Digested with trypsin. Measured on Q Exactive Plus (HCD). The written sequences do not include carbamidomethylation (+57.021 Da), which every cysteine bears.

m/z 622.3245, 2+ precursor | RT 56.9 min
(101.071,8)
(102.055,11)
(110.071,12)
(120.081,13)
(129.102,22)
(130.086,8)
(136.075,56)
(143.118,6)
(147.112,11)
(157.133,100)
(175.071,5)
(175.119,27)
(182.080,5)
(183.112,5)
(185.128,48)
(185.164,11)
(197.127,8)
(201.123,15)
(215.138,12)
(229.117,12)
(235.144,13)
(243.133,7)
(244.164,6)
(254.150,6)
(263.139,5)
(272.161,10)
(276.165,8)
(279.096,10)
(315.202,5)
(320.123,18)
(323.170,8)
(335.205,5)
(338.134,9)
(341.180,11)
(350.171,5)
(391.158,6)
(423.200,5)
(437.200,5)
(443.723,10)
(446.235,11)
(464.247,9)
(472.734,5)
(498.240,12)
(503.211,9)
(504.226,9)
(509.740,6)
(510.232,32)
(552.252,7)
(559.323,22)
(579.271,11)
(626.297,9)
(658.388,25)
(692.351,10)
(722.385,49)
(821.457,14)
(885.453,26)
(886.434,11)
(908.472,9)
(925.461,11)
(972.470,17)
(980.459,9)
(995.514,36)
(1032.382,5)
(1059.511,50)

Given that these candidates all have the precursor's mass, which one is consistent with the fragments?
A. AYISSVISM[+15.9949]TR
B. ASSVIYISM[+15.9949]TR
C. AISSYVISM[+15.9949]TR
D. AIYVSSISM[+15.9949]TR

Choose C, AISSYVISM[+15.9949]TR. b and y ions matched in the spectrum: 5 for A, 4 for B, 10 for C and 6 for D.

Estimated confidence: very likely
Peak labels: y1 at 175.119, y2 at 276.165, y3 at 423.200, y4 at 510.232, y6 at 722.385, y7 at 885.453, y8 at 972.470, y9 at 1059.511, b2 at 185.128, b3 at 272.161, y4-64 at 446.235, y5-64 at 559.323, y6-64 at 658.388, y9-64 at 995.514, b3-18 at 254.150, b4-18 at 341.180, a2 at 157.133, a3 at 244.164, internal SS at 175.071, internal IS-18 at 183.112, internal IS at 201.123, internal YV-28 at 235.144, internal YV at 263.139, internal SSY-18 at 320.123, internal SSY at 338.134, internal SYV at 350.171, internal SSYV at 437.200, imm Y at 136.075